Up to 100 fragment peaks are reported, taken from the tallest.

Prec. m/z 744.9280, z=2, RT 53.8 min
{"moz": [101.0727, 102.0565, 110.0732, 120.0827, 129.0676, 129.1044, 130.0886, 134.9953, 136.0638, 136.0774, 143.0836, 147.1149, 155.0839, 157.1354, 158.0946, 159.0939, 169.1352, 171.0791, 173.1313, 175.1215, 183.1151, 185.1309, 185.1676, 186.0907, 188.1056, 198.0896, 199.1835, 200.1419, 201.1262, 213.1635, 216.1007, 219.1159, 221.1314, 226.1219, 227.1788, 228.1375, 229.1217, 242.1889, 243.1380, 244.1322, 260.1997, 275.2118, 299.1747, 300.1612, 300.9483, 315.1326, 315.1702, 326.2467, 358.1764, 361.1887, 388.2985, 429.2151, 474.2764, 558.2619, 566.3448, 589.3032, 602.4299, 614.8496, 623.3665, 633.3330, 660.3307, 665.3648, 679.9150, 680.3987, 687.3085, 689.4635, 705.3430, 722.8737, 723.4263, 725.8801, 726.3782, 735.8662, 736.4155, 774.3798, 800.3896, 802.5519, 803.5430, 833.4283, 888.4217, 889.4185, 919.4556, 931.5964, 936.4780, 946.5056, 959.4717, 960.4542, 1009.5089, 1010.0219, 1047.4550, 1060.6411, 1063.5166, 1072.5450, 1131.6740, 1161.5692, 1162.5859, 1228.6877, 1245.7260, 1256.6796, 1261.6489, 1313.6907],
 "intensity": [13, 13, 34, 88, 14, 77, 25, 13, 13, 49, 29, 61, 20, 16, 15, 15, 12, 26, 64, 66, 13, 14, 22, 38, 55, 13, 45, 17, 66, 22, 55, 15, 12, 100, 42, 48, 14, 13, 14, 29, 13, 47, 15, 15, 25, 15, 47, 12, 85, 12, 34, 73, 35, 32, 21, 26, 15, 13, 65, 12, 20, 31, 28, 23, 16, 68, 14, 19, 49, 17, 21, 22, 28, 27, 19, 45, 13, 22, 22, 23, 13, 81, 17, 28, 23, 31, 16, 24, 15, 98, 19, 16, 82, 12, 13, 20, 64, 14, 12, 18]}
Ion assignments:
immonium E	102.0565
y1-18	129.1044
y1-17	130.0886
y1	147.1149
b2-18	226.1219
b2	244.1322
y2	275.2118
internal INA	299.1747
internal NAE	315.1326
b3	358.1764
y3	388.2985
b4	429.2151
b5	558.2619
y10^2+	566.3448
y5	602.4299
y11-17^2+	614.8496
y11^2+	623.3665
y12^2+	679.9150
b6	687.3085
y6	689.4635
parent-17^2+	736.4155
b7	800.3896
y7	802.5519
y8	931.5964
y9	1060.6411
y10	1131.6740
y11-17	1228.6877
y11	1245.7260
Leading candidate: (carb)-SINAEEISTIIKK
Certainty: highly likely
Other possibilities: none
PTMs: carbamylation on the N-terminus | Chemical formula: C64H113N17O23 | Precursor error: +14.7 ppm | Matched intensity: 41% | Bond coverage: 11 of 12 | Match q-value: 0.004 | Taxon: Brochothrix thermosphacta

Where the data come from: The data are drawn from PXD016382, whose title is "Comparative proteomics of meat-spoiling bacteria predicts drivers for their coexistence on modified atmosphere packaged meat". Sample conditions: material: bacterial cells; medium: meat simulation medium; time: exponential growth phase. The proteins underwent trypsin digestion. The measurements used Q Exactive HF-X as the mass spectrometer and HCD for fragmentation.